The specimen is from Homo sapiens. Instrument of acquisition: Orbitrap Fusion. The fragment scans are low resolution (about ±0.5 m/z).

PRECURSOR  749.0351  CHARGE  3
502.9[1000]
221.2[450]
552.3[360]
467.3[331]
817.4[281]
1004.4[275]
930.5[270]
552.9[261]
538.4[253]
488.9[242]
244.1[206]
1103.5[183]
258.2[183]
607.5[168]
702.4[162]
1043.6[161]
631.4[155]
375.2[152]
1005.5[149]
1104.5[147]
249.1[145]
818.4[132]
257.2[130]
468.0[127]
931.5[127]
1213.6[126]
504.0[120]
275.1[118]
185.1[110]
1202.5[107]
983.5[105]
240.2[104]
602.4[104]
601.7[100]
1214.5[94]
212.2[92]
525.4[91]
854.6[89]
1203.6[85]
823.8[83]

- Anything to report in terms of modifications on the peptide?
  Yes. Present: a heavy SILAC label on K21.

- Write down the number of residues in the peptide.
  Number of residues: 21.

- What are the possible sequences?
  1. DGHHHYEGAVVILDAGAQYGK(+8): firm

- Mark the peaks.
  212.2 = y2; 375.2 = y3; 467.3 = b8²⁺; 502.9 = b9²⁺; 552.3 = b10²⁺; 601.7 = b11²⁺; 631.4 = y6; 702.4 = y7; 817.4 = y8; 818.4 = y8 M+1; 930.5 = y9; 931.5 = y9 M+1; 1004.4 = b9; 1005.5 = b9 M+1; 1043.6 = y10; 1103.5 = b10; 1104.5 = b10 M+1; 1202.5 = b11; 1203.6 = b11 M+1

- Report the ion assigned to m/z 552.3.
  m/z 552.3 = b10²⁺; the first 10 residues (DGHHHYEGAV), charge 2+.

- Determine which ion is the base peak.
  m/z 502.9 represents b9²⁺, namely the first 9 residues (DGHHHYEGA), charge 2+.